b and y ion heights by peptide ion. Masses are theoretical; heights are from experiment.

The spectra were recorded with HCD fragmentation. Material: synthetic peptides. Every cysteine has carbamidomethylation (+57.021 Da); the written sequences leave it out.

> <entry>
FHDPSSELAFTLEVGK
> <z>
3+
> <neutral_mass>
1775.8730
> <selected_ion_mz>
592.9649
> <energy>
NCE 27
# Peak m/z;rel. int.;assignment
793.45;1000;y7
800.32;900;b7
646.38;600;y6
864.48;570;y8
913.41;390;b8
984.44;370;b9
545.33;320;y5
457.21;240;b8^2
492.72;170;b9^2
397.23;160;y7^2
432.25;150;y4
303.20;140;y3
400.16;120;b3
400.66;110;b7^2
204.13;100;y2
977.57;100;y9
285.13;50;b2
616.78;50;b11^2
671.28;50;b6
147.11;40;y1
584.25;40;b5
1131.51;40;b10
323.69;30;y6^2
489.29;30;y9^2
432.74;20;y8^2
END

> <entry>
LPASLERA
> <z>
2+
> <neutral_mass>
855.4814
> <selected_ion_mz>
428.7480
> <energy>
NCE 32
# Peak m/z;rel. int.;assignment
646.35;1000;y6
575.31;770;y5
372.21;650;y7^2
743.40;390;y7
488.28;90;y4
211.14;80;b2
375.20;60;y3
246.16;40;y2
282.18;20;b3
END

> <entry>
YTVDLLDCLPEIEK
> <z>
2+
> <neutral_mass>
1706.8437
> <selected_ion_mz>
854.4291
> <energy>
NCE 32
# Peak m/z;rel. int.;assignment
615.33;1000;y5
1003.48;620;y8
1116.56;500;y9
265.12;340;b2
888.45;270;y7
479.21;250;b4
1344.67;230;y11
1229.64;160;y10
389.24;130;y3
276.16;100;y2
1443.74;80;y12
592.30;70;b5
147.11;50;y1
502.24;40;y8^2
518.28;30;y4
364.19;20;b3
705.38;20;b6
820.41;20;b7
1544.79;10;y13
END

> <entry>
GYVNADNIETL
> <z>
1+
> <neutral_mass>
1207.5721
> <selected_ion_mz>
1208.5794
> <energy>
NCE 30
# Peak m/z;rel. int.;assignment
847.39;1000;b8
505.24;570;b5
620.27;530;b6
320.16;490;b3
221.09;460;b2
734.31;400;b7
434.20;270;b4
976.44;200;b9
132.10;100;y1
END

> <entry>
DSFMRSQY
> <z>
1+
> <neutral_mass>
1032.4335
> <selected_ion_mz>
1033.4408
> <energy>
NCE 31
# Peak m/z;rel. int.;assignment
918.41;1000;y7
350.13;220;b3
637.28;180;b5
724.31;80;b6
852.37;80;b7
481.18;50;b4
553.27;40;y4
203.07;30;b2
831.38;30;y6
310.14;20;y2
397.17;20;y3
684.31;20;y5
END

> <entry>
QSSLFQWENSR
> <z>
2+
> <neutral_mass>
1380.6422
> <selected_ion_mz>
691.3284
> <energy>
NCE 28
# Peak m/z;rel. int.;assignment
691.32;1000;y5
819.37;670;y6
966.44;620;y7
505.24;340;y4
1166.56;260;y9
216.10;240;b2
376.19;200;y3
1079.53;130;y8
303.13;100;b3
262.15;80;y2
1253.59;80;y10
483.73;70;y7^2
416.21;60;b4
175.12;50;y1
563.28;50;b5
410.19;20;y6^2
540.27;10;y8^2
583.78;10;y9^2
END

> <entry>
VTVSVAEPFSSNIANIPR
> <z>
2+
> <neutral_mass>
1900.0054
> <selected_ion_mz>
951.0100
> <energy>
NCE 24
# Peak m/z;rel. int.;assignment
1215.65;1000;y11
1415.73;370;y13
1344.69;250;y12
272.17;220;y2
570.34;130;y5
686.37;80;b7
971.53;80;y9
801.42;60;y15^2
486.29;50;b5
850.95;50;y16^2
1629.85;50;b16
385.26;40;y3
387.22;40;b4
884.49;40;y8
175.12;30;y1
300.19;30;b3
608.33;30;y11^2
672.85;30;y12^2
1118.60;30;y10
1514.80;30;y14
1601.83;30;y15
499.30;20;y4
1516.76;20;b15
END

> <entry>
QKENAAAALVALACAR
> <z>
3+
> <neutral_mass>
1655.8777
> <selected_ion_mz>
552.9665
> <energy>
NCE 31
# Peak m/z;rel. int.;assignment
661.35;1000;y6
590.31;540;y5
477.22;530;y4
760.41;460;y7
392.70;260;b8^2
784.39;250;b8
897.48;200;b9
449.24;170;b9^2
406.19;160;y3
357.18;130;b7^2
498.78;90;b10^2
713.36;90;b7
873.50;70;y8
175.12;60;y1
295.66;50;y5^2
642.32;50;b6
534.30;30;b11^2
246.16;20;y2
321.66;20;b6^2
1067.58;20;b11
END

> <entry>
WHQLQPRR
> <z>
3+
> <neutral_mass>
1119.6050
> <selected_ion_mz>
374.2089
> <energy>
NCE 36
# Peak m/z;rel. int.;assignment
175.12;1000;y1
399.24;550;y6^2
467.77;270;y7^2
324.15;250;b2
335.21;240;y5^2
428.27;230;y3
669.42;120;y5
214.64;90;y3^2
556.33;90;y4
565.29;80;b4
797.47;80;y6
452.20;40;b3
278.67;30;y4^2
331.22;10;y2
END